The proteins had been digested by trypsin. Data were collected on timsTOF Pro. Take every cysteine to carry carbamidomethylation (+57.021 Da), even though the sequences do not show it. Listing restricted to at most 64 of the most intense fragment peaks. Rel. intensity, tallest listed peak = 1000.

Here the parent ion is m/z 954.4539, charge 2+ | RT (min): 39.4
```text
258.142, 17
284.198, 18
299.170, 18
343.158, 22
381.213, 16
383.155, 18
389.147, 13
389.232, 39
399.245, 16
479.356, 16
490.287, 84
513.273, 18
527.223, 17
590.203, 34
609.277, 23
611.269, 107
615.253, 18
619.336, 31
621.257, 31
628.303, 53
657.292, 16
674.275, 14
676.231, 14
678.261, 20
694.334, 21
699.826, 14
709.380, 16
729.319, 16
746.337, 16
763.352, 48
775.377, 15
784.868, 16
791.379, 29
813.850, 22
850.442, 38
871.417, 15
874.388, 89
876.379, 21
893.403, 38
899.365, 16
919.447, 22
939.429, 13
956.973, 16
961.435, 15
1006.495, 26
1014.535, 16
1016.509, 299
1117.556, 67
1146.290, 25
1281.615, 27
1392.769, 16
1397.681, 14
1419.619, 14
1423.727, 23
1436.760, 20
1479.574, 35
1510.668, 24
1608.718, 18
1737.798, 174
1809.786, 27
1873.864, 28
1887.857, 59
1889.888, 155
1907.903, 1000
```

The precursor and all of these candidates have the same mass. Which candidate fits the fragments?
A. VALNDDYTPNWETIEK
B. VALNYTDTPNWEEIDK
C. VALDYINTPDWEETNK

Best fit: A

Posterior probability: 0.99
Assignments:
389.23 → y3
490.29 → y4
619.34 → y5
919.45 → y7
1016.51 → y8
1117.56 → y9
1510.67 → y12
1737.80 → y14
284.20 → b3
513.27 → b5
628.30 → b6
258.14 → y2-H2O
381.21 → b4-NH3
611.27 → b6-NH3
874.39 → b8-H2O
1907.90 → prec
299.17 → int ALN
527.22 → int PNWE